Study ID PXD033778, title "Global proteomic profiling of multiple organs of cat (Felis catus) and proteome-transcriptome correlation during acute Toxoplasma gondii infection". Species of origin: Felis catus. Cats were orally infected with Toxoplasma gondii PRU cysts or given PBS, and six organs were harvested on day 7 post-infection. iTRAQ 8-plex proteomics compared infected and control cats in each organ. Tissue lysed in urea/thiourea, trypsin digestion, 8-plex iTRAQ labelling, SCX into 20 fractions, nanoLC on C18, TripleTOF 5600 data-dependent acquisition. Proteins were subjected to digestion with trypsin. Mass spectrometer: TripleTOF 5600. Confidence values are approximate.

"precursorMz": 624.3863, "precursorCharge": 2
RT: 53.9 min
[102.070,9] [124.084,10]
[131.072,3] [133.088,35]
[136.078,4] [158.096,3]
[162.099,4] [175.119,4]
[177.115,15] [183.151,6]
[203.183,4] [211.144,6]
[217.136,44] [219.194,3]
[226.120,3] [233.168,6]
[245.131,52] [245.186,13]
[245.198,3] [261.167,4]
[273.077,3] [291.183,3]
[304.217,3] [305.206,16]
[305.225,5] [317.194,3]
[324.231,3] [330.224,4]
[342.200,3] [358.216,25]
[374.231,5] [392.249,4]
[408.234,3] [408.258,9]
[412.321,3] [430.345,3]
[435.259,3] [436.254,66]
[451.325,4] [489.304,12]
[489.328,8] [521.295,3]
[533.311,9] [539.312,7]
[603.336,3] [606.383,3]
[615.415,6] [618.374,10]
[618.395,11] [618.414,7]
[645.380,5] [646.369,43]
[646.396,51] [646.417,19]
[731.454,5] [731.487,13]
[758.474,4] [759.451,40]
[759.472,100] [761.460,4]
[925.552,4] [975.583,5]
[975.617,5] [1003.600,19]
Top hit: [iTRAQ8plex]-MPIIPFLL - firm
PTMs: an iTRAQ 8-plex tag on the N-terminus
Calculated monoisotopic mass: 1246.7666 Da
Error: -6.9 ppm
Explained intensity: 40%
Bonds covered: 6 of 7
Source protein: Trans-2,3-enoyl-CoA reductase (TECR, A0ABI8ASG0)
Position in protein: 397-404
Measured neutral mass: 1246.758 Da
Interpreted peaks:
- b4, 759.472
- b1, 436.254
- b3, 646.396
- internal-IPF, 358.216
- b6, 1003.600
- y2, 245.186
- y4, 489.304
- a3, 618.395
- a1, 408.258
- b2, 533.311
- y3, 392.249
- internal-PII, 324.231